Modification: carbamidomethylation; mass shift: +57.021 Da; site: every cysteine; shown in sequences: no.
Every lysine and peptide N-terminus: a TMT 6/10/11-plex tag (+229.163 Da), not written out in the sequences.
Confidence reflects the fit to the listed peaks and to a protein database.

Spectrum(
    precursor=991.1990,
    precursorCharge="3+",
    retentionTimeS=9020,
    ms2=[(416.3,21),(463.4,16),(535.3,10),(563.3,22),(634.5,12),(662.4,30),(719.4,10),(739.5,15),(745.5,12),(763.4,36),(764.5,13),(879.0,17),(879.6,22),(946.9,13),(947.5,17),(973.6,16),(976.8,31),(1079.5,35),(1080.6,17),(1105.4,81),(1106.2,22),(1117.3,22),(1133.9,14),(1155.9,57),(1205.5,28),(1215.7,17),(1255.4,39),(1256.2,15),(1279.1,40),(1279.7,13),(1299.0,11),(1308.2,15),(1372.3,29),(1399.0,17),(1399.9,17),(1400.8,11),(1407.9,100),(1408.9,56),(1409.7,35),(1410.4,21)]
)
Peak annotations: 463.4 y2+, 739.5 y4+, 1079.5 y7+, 879.0 y13++, 1105.4 y17++, 1155.9 y18++, 1205.5 y19++, 1279.1 y20++, 416.3 b2+, 563.3 b3+, 662.4 b4+, 763.4 b5+, 973.6 b7+, 1215.7 b9+, 947.5 b15++, 1117.3 b18++, 1255.4 b20++, 1299.0 b21++, 745.5 b5-H2O+, 535.3 a3+, 764.5 b5+ isotope, 1080.6 y7+ isotope
Likeliest peptide: GEFVTPLLETVSSFRPNEFESK
Chance of being right: 90%
Next best: none found
Chemical formula: C130[13C]8H213N29[15N]2O41; Monoisotopic mass: 2970.5744 Da; Mass error: +0.2 ppm; Bonds covered: 10 of 21; From protein: Breast cancer anti-estrogen resistance protein 3 (BCAR3, O75815); Taxon: Homo sapiens

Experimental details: The sample was sourced from Homo sapiens. The sample: fraction: 2. Cleavage enzyme: trypsin. Setup: Orbitrap Fusion Lumos, CID. Expect fragment mass errors of up to 0.5 m/z.